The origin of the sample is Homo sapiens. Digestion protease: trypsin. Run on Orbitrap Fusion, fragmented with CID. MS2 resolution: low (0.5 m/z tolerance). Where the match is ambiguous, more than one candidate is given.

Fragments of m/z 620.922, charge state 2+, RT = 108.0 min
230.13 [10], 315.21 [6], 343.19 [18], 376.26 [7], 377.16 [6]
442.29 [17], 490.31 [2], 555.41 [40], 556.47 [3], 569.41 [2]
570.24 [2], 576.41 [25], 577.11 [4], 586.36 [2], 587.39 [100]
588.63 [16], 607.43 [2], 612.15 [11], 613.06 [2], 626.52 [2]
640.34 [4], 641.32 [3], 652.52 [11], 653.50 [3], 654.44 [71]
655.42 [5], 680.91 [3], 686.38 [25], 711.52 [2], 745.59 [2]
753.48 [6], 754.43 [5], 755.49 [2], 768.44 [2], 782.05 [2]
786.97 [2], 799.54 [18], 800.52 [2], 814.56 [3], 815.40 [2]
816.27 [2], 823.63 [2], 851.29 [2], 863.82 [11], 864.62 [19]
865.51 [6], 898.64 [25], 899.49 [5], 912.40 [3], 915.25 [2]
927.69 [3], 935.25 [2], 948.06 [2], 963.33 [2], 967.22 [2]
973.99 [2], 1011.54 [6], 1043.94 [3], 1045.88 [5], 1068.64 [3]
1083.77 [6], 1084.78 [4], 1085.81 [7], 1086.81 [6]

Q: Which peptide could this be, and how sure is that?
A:
- [+229.1629]-IVLVPNK[+229.1629] 99%

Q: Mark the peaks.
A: 376.26 y1 | 490.31 y2 | 587.39 y3 | 686.38 y4 | 799.54 y5 | 898.64 y6 | 343.19 b1 | 442.29 b2 | 555.41 b3 | 654.44 b4 | 865.51 b6 | 315.21 a1 | 612.15 parent-H2O++ | 556.47 b3 M+1 | 655.42 b4 M+1 | 800.52 y5 M+1 | 899.49 y6 M+1

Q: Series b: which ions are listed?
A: b1, b2, b3, b4 and b6.

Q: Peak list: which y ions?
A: y1, y2, y3, y4, y5 and y6.

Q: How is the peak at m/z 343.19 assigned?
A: Assignment for m/z 343.19: b1, i.e. the first residue (I), charge 1+.